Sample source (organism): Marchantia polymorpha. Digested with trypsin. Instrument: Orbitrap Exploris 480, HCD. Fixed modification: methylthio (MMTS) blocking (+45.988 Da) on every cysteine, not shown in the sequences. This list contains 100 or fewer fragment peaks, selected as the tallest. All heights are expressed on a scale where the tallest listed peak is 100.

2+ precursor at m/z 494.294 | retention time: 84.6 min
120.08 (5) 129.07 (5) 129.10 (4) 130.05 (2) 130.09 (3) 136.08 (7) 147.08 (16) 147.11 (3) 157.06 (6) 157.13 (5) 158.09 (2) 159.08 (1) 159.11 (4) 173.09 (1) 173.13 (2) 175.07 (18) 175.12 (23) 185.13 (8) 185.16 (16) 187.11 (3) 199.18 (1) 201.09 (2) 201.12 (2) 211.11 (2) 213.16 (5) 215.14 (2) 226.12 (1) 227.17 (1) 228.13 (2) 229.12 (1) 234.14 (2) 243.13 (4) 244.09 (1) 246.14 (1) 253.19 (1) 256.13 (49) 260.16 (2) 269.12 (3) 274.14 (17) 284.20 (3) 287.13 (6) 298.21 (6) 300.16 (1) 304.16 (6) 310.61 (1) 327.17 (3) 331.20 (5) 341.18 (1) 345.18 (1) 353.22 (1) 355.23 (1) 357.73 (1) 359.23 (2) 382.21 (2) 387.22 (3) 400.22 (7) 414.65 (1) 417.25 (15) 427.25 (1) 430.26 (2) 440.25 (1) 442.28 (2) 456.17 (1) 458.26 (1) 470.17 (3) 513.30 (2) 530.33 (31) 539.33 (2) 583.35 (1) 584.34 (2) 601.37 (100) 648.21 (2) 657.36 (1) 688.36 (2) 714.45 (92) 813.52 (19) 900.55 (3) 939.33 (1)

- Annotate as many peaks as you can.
  * 175.12 = y1
* 304.16 = y2
* 417.25 = y3
* 530.33 = y4
* 601.37 = y5
* 714.45 = y6
* 357.73 = y6++
* 813.52 = y7
* 900.55 = y8
* 175.07 = b2
* 274.14 = b3
* 387.22 = b4
* 458.26 = b5
* 158.09 = y1-NH3
* 287.13 = y2-NH3
* 400.22 = y3-NH3
* 513.30 = y4-NH3
* 583.35 = y5-H2O
* 584.34 = y5-NH3
* 157.06 = b2-H2O
* 256.13 = b3-H2O
* 440.25 = b5-H2O
* 147.08 = a2
* 246.14 = a3
* 359.23 = a4
* 430.26 = a5
* 157.13 = internal IA-CO
* 159.11 = internal SV-CO
* 185.13 = internal IA
* 185.16 = internal VI-CO
* 187.11 = internal SV
* 199.18 = internal LL-CO
* 213.16 = internal VI
* 215.14 = internal LE-CO
* 227.17 = internal LL
* 243.13 = internal LE
* 284.20 = internal VIA
* 298.21 = internal IAL
* 427.25 = internal ALLE

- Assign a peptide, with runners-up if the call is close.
  SSVIALLER
Confidence: 99%

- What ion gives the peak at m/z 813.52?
  Ion y7 is the peak at m/z 813.52: the last 7 residues (VIALLER), charge 1+.